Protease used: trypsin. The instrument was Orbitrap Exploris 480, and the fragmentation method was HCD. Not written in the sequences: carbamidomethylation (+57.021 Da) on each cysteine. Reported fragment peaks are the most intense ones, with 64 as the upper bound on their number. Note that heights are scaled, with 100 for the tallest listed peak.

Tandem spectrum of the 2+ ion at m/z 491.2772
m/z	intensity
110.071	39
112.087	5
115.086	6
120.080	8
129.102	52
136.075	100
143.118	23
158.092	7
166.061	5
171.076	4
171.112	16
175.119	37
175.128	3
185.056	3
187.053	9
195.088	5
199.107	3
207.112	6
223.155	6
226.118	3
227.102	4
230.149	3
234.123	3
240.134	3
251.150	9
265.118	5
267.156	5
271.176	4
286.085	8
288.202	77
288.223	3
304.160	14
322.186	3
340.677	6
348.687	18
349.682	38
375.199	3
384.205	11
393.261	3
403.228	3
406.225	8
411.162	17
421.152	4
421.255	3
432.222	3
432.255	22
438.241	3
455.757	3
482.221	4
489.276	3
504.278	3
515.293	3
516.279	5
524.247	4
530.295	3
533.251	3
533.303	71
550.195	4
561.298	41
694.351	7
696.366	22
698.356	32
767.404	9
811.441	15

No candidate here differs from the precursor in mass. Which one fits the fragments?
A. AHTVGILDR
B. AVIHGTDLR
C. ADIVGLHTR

Choice B (AVIHGTDLR). b and y ions that find a matching peak: 3 for A, 13 for B and 2 for C.

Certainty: 0.99
Peak labels: Imm-H at 110.071, Imm-R-NH3 at 112.087, a2 at 143.118, y1-NH3 at 158.092, b2 at 171.112, y1 at 175.119, internal-HG at 195.088, internal-IH-CO at 223.155, internal-IH at 251.150, y2-NH3 at 271.176, y2 at 288.202, y6-H2O(2+) at 340.677, y6(2+) at 349.682, a4 at 393.261, y3 at 403.228, y7(2+) at 406.225, internal-HGTD at 411.162, b4 at 421.255, y8(2+) at 455.757, y4 at 504.278, y5 at 561.298, b7 at 694.351, y6 at 698.356, y7 at 811.441